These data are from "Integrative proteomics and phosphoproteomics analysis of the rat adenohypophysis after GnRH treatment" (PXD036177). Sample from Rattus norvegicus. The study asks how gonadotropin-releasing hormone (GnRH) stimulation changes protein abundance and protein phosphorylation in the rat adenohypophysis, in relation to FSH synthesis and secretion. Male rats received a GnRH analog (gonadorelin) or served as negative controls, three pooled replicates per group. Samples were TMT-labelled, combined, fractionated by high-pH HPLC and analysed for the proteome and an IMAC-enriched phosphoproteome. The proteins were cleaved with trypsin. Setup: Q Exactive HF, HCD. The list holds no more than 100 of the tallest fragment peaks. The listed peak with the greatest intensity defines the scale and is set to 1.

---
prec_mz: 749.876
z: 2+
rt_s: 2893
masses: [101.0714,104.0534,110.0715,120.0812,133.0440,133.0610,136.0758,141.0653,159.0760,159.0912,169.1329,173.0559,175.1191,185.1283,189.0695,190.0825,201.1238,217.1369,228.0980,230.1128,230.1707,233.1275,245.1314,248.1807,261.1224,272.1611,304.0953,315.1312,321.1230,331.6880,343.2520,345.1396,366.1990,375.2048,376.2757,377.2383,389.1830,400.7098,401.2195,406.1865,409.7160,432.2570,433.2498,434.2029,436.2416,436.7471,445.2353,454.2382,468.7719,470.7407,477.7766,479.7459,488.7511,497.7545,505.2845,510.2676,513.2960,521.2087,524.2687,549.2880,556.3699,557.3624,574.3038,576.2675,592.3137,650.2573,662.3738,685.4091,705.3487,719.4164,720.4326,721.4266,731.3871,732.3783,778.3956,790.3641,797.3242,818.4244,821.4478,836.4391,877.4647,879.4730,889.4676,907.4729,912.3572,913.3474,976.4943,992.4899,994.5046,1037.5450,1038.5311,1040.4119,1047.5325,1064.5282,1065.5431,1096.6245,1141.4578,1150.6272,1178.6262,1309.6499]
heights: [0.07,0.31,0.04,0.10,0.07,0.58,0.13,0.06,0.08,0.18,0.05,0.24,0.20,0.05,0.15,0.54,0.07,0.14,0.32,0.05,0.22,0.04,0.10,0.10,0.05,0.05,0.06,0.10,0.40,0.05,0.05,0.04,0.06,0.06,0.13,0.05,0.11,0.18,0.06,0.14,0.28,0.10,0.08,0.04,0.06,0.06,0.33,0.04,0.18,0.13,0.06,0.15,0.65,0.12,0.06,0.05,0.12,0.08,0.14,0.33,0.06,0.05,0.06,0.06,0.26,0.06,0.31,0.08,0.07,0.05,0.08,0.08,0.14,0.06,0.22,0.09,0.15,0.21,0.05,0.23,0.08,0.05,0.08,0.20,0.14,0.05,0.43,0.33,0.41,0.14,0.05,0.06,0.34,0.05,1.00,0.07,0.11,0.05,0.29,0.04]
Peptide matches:
  [TMT6plex]-FGDLSSASAIMGN | 0.99
PTMs: a TMT 6/10/11-plex tag on the N-terminus
Formula: C61[13C]4H104N15[15N]O22S
Theoretical neutral mass: 1497.7336 Da
Measured neutral mass: 1497.737 Da
Termini: one end was not made by the enzyme
Fragment matches:
104.0534  imm M
120.0812  imm F
133.0610  y1
141.0653  internal SA-H2O
159.0760  internal SA
173.0559  y2-NH3
185.1283  internal AI
189.0695  internal MG
190.0825  y2
201.1238  internal LS
217.1369  internal IM-CO
230.1128  internal ASA
230.1707  intact tag
245.1314  internal IM
272.1611  internal SAI
304.0953  y3-NH3
321.1230  y3
377.2383  b1
434.2029  y4
549.2880  b3
662.3738  b4
731.3871  b5-H2O
818.4244  b6-H2O
836.4391  b6
879.4730  a7
889.4676  b7-H2O
907.4729  b7
976.4943  b8-H2O
994.5046  b8
1037.5450  a9
1047.5325  b9-H2O
1065.5431  b9
1150.6272  a10
1178.6262  b10